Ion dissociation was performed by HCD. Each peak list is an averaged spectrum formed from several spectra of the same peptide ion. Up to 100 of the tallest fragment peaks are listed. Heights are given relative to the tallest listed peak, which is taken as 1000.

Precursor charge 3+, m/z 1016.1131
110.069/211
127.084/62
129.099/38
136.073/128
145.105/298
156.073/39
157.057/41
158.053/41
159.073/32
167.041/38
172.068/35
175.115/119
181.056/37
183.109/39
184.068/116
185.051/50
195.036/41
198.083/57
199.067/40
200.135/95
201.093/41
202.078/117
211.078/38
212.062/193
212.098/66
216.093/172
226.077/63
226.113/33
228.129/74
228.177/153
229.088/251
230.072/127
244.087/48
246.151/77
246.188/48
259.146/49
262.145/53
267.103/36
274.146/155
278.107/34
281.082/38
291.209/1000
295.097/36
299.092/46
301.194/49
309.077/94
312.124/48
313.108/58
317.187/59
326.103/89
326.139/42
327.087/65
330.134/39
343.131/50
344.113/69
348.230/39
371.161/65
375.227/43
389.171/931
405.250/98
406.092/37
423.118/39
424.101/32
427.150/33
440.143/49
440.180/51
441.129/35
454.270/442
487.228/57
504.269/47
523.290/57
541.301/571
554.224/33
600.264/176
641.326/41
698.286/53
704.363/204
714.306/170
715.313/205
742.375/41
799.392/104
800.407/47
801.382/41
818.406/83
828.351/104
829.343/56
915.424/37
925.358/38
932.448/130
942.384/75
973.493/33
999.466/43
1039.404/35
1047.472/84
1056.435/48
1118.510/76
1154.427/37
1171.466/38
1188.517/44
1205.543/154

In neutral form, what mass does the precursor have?
Mass (neutral) 3045.317 Da, computed as (m/z − 1.00728) × 3.

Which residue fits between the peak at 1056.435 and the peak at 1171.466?
The two peaks differ by 115.031; this matches aspartate (D), residue mass 115.027.

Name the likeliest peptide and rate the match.
* [iTRAQ4plex]-EDPNNNNNDNNNTNISADNNYSYK[iTRAQ4plex]: near certain, 99%

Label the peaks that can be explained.
136.073 [imm Y]; 145.105 [cleaved tag]; 159.073 [internal SA]; 198.083 [internal NT-H2O]; 200.135 [internal NI-CO]; 201.093 [internal NN-CO]; 202.078 [internal ND-CO]; 212.098 [internal PN]; 216.093 [internal NT]; 228.129 [internal NI]; 229.088 [internal NN]; 230.072 [internal ND]; 246.151 [a1]; 262.145 [y3-H2O(2+)]; 274.146 [b1]; 278.107 [internal NY]; 291.209 [y1]; 312.124 [internal NNT-H2O]; 326.139 [internal PNN]; 330.134 [internal NNT]; 343.131 [internal NNN]; 344.113 [internal NND]; 371.161 [b2-H2O]; 389.171 [b2]; 440.180 [internal PNNN]; 454.270 [y2]; 523.290 [y3-H2O]; 541.301 [y3]; 554.224 [internal PNNNN]; 600.264 [b4]; 704.363 [y4]; 714.306 [b5]; 800.407 [y5-H2O]; 801.382 [y5-NH3]; 818.406 [y5]; 828.351 [b6]; 829.343 [b6 isotope]; 915.424 [y6-NH3]; 925.358 [b7-NH3]; 932.448 [y6]; 942.384 [b7]; 1039.404 [b8-NH3]; 1047.472 [y7]; 1056.435 [b8]; 1118.510 [y8]; 1154.427 [b9-NH3]; 1171.466 [b9]; 1188.517 [y9-NH3]; 1205.543 [y9]

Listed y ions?
y1, y2, y3, y4, y5, y6, y7, y8 and y9.

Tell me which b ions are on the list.
b1, b2, b4, b5, b6, b7, b8 and b9.

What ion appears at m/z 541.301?
m/z: 541.301 | Ion: y3 | Description: the last 3 residues (SYK), charge 1+